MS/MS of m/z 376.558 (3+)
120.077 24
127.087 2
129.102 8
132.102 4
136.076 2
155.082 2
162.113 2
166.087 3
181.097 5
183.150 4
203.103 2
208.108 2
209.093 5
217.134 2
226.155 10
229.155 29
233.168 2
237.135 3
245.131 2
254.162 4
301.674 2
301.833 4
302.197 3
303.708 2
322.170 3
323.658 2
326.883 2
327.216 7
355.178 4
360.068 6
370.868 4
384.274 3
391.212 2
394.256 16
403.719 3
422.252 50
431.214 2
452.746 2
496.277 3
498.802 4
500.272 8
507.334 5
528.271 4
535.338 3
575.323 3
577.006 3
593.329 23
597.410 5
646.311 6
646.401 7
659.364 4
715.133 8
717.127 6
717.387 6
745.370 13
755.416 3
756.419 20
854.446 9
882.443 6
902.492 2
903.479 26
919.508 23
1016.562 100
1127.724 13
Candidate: RPPAIPKTTF [0.99]
PTMs: none; Monoisotopic mass: 1126.6499 Da; Bond coverage: 5 of 9; Organism: Homo sapiens; Stretches of unproven order: R1-P2, P3-A4, K7-T9
Fragment assignments:
120.077 24 none
127.087 2 none
129.102 8 none
132.102 4 none
136.076 2 none
155.082 2 none
162.113 2 none
166.087 3 y1
181.097 5 none
183.150 4 none
203.103 2 none
208.108 2 none
209.093 5 none
217.134 2 none
226.155 10 none
229.155 29 none
233.168 2 none
237.135 3 b2-17
245.131 2 none
254.162 4 b2
301.674 2 none
301.833 4 none
302.197 3 none
303.708 2 none
322.170 3 none
323.658 2 none
326.883 2 none
327.216 7 none
355.178 4 none
360.068 6 none
370.868 4 none
384.274 3 none
391.212 2 none
394.256 16 a4
403.719 3 none
422.252 50 b4
431.214 2 none
452.746 2 none
496.277 3 y4
498.802 4 none
500.272 8 none
507.334 5 none
528.271 4 none
535.338 3 b5
575.323 3 y5-18
577.006 3 none
593.329 23 y5
597.410 5 none
646.311 6 none
646.401 7 none
659.364 4 none
715.133 8 none
717.127 6 none
717.387 6 none
745.370 13 none
755.416 3 none
756.419 20 none
854.446 9 none
882.443 6 none
902.492 2 none
903.479 26 none
919.508 23 none
1016.562 100 none
1127.724 13 none

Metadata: Sample origin: Homo sapiens. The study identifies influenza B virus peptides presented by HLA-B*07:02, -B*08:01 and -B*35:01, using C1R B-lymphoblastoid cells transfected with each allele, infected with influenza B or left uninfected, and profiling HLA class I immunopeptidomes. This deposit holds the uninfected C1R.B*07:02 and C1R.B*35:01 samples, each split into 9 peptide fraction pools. The sample: strain: C1R.B*07:02; material: B-lymphoblastoid cells; genotype: transfected with HLA-B*07:02; treatment: uninfected; extract: HLA class I peptides immunopurified with W6/32 antibody; fraction: pool 6. Digestion protocol: none (no protease). The mass spectrometer was Q Exactive.